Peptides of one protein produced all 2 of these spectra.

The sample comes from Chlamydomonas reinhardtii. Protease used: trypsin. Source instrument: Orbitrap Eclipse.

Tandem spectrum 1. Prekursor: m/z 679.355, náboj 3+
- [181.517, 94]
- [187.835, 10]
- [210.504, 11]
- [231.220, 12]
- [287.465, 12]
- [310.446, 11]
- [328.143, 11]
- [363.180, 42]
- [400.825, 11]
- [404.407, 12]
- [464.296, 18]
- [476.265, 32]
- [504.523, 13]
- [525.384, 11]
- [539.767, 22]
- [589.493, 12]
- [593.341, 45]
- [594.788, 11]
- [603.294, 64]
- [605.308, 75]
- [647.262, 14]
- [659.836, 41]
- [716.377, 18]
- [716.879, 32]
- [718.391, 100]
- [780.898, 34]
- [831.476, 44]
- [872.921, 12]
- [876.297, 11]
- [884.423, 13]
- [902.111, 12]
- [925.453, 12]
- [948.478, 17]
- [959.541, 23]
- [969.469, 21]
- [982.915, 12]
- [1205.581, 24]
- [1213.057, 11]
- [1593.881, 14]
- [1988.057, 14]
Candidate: KHVVEPEEEQILEIGMR [99%]
Fragment assignments:
- [181.517, 94] none
- [187.835, 10] none
- [210.504, 11] none
- [231.220, 12] none
- [287.465, 12] none
- [310.446, 11] none
- [328.143, 11] none
- [363.180, 42] y3
- [400.825, 11] none
- [404.407, 12] none
- [464.296, 18] b4
- [476.265, 32] y4
- [504.523, 13] none
- [525.384, 11] none
- [539.767, 22] none
- [589.493, 12] none
- [593.341, 45] b5
- [594.788, 11] none
- [603.294, 64] b10^2+
- [605.308, 75] y5
- [647.262, 14] none
- [659.836, 41] b11^2+
- [716.377, 18] b12^2+
- [716.879, 32] none
- [718.391, 100] y6
- [780.898, 34] b13^2+
- [831.476, 44] y7
- [872.921, 12] none
- [876.297, 11] none
- [884.423, 13] none
- [902.111, 12] none
- [925.453, 12] none
- [948.478, 17] b8
- [959.541, 23] y8
- [969.469, 21] none
- [982.915, 12] none
- [1205.581, 24] b10
- [1213.057, 11] none
- [1593.881, 14] none
- [1988.057, 14] none

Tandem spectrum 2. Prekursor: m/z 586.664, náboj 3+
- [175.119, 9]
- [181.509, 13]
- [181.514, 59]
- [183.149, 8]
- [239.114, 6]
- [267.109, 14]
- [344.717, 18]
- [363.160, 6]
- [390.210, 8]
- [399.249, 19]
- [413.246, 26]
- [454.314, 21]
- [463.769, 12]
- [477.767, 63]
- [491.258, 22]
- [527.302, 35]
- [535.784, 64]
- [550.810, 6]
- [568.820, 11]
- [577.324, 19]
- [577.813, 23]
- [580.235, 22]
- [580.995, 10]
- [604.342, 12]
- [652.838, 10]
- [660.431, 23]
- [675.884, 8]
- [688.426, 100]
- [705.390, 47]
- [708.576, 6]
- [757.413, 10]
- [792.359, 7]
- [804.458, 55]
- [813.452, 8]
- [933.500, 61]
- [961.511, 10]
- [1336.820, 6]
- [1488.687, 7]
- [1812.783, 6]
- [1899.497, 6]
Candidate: RLALPHHEVTLTGTGR [99%]
Fragment assignments:
- [175.119, 9] y1
- [181.509, 13] none
- [181.514, 59] none
- [183.149, 8] none
- [239.114, 6] int(HE-CO)
- [267.109, 14] int(HE)
- [344.717, 18] b6^2+
- [363.160, 6] none
- [390.210, 8] y4
- [399.249, 19] none
- [413.246, 26] b7^2+
- [454.314, 21] b4
- [463.769, 12] none
- [477.767, 63] b8^2+
- [491.258, 22] y5
- [527.302, 35] b9^2+
- [535.784, 64] y10^2+
- [550.810, 6] none
- [568.820, 11] b10-H2O^2+
- [577.324, 19] none
- [577.813, 23] none
- [580.235, 22] none
- [580.995, 10] p-NH3^3+
- [604.342, 12] y6
- [652.838, 10] y12^2+
- [660.431, 23] a6
- [675.884, 8] b12-H2O^2+
- [688.426, 100] b6
- [705.390, 47] y7
- [708.576, 6] none
- [757.413, 10] none
- [792.359, 7] none
- [804.458, 55] y8
- [813.452, 8] none
- [933.500, 61] y9
- [961.511, 10] none
- [1336.820, 6] none
- [1488.687, 7] none
- [1812.783, 6] none
- [1899.497, 6] none

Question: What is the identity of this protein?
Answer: Cilia- and flagella-associated protein 74 (CFAP74, D4P3R7).